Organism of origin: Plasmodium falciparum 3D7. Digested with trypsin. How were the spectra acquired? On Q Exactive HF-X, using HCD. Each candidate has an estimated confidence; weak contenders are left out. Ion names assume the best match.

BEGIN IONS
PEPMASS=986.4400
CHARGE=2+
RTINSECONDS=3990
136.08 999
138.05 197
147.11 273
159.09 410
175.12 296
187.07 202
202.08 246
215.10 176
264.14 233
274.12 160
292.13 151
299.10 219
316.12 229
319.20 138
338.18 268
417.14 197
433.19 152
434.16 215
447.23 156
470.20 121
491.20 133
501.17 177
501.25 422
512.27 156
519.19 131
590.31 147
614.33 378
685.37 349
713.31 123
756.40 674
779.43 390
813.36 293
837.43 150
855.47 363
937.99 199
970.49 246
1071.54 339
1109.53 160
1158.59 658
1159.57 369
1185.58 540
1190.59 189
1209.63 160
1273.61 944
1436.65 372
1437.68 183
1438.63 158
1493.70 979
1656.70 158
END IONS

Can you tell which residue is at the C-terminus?
Arginine (R)

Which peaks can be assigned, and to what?
- 136.08: imm. Y
- 175.12: y(1)
- 202.08: b(2)
- 215.10: internal DV
- 299.10: b(4)-NH3
- 316.12: b(4)
- 338.18: y(2)
- 501.25: y(3)
- 519.19: b(6)-NH3
- 614.33: y(4)
- 685.37: y(5)
- 756.40: y(6)
- 855.47: y(7)
- 970.49: y(8)
- 1071.54: y(9)
- 1158.59: y(10)
- 1273.61: y(11)
- 1436.65: y(12)
- 1493.70: y(13)

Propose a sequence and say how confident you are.
SNGGYGYDSTDVAALYYR
Estimated confidence: 0.99